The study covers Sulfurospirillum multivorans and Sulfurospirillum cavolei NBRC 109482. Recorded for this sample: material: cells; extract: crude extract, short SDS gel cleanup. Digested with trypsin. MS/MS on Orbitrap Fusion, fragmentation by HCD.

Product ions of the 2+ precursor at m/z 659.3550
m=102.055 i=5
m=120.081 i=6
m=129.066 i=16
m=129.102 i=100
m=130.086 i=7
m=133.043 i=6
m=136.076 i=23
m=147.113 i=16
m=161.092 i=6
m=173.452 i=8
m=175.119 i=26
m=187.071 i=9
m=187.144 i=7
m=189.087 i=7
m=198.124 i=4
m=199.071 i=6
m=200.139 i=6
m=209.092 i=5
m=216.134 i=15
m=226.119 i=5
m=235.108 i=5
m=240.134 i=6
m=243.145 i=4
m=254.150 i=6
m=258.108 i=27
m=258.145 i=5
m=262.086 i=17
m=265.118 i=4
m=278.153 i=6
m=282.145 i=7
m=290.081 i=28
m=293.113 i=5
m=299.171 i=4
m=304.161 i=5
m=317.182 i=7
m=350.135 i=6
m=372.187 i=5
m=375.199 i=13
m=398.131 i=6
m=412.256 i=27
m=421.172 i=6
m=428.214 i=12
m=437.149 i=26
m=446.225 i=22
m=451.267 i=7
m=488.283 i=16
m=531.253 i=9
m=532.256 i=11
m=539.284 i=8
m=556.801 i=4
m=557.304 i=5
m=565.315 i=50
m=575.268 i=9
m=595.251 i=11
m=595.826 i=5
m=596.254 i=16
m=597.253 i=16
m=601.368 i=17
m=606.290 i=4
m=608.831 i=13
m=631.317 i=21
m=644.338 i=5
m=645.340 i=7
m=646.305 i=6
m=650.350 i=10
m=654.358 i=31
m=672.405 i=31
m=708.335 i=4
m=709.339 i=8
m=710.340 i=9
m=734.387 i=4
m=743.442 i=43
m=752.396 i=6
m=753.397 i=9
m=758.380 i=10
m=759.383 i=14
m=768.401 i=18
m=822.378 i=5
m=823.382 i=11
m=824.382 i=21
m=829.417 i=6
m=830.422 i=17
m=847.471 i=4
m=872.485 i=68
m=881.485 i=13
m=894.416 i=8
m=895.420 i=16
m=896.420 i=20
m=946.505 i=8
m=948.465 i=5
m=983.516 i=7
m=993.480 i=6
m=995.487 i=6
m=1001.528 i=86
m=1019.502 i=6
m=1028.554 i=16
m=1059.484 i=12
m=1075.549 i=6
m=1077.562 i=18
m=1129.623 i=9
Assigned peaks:
- 102.055: Imm-E
- 161.092: a2
- 175.119: y1
- 189.087: b2
- 299.171: b3-H2O
- 304.161: y2
- 317.182: b3
- 375.199: y3
- 428.214: b4-H2O
- 446.225: b4
- 488.283: y4
- 556.801: y10-NH3++
- 557.304: y10-NH3++ isotope
- 565.315: y10++
- 575.268: b5
- 601.368: y5
- 608.831: y11++
- 646.305: b6
- 650.350: prec-H2O++
- 672.405: y6
- 743.442: y7
- 830.422: b8
- 872.485: y8
- 983.516: y9-H2O
- 1001.528: y9
- 1129.623: y10
ID: TSKEEAALLAER (prob. 0.99)
PTMs: none
Calculated mass: 1316.6936 Da
Matched intensity: 37%
Cleavages seen: 11 of 11
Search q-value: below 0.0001
From protein: diguanylate cyclase (SMUL_0859, A0AA86AK11)
Species: Sulfurospirillum multivorans
Observed mass: 1316.695 Da
Residues whose order the peaks leave open: none
Another precursor seems to contribute: KITELKNDVMK/2 at m/z 659.87, with y1 147.113, y2 278.153, y5 606.290, y6 734.387, y7 847.471, y9 1077.562